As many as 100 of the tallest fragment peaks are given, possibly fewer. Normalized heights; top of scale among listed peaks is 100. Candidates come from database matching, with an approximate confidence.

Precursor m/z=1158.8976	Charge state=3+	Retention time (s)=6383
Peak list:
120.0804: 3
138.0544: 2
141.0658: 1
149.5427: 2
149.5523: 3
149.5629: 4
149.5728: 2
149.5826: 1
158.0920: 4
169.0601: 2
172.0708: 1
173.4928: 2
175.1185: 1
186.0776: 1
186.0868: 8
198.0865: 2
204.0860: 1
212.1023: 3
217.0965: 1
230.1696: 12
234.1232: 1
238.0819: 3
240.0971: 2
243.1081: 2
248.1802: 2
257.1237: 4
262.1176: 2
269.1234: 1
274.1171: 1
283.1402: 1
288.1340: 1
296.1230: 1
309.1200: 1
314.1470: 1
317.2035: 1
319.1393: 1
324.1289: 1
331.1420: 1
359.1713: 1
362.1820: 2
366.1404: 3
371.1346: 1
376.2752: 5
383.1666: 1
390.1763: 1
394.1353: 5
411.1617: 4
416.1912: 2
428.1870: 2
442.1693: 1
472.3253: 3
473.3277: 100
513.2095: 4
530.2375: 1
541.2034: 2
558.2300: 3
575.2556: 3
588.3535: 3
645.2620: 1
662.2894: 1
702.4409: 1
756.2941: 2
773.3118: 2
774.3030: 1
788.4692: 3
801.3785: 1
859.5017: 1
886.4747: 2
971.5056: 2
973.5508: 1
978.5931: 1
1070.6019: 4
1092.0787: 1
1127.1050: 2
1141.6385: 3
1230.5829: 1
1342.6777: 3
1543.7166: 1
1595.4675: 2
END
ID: NAAGNFSEPSESTGAITARDEIDAPNASLDPK(+229.16) (near certain, 99%)
Error: -1.1 ppm
Share of listed intensity explained: 71%
Order not fixed by the main ion series: N1-A2, P9-T13, G14-I16, T17-D23, S28-L29
Peak labels:
y1 376.2752
y2 473.3277
y3 588.3535
y5 788.4692
y6 859.5017
y7 973.5508
y8 1070.6019
y9 1141.6385
y16^2 971.5056
y19^2 1092.0787
y24^2 1342.6777
b2 186.0868
b3 257.1237
b4 314.1470
b5 428.1870
b6 575.2556
b7 662.2894
b2-NH3 169.0601
b3-NH3 240.0971
b5-NH3 411.1617
b6-NH3 558.2300
b7-NH3 645.2620
b8-H2O 773.3118
b8-NH3 774.3030
a2 158.0920
GN internal 172.0708
PN internal 212.1023
NF-CO internal 234.1232
AGN internal 243.1081
NF internal 262.1176
APN internal 283.1402
GNF internal 319.1393
AGNF internal 390.1763
imm(F) 120.0804
tag ion 230.1696

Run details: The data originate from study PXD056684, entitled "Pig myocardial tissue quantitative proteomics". Sampled organism(s): Sus scrofa domesticus. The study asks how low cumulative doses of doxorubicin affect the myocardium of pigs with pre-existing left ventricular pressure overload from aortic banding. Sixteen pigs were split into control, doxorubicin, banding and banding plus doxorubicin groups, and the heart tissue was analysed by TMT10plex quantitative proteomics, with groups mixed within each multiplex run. Recorded for this sample: strain: Large White; material: myocardial tissue. The peptides result from digestion with trypsin. Recorded with HCD fragmentation (instrument: Orbitrap Fusion).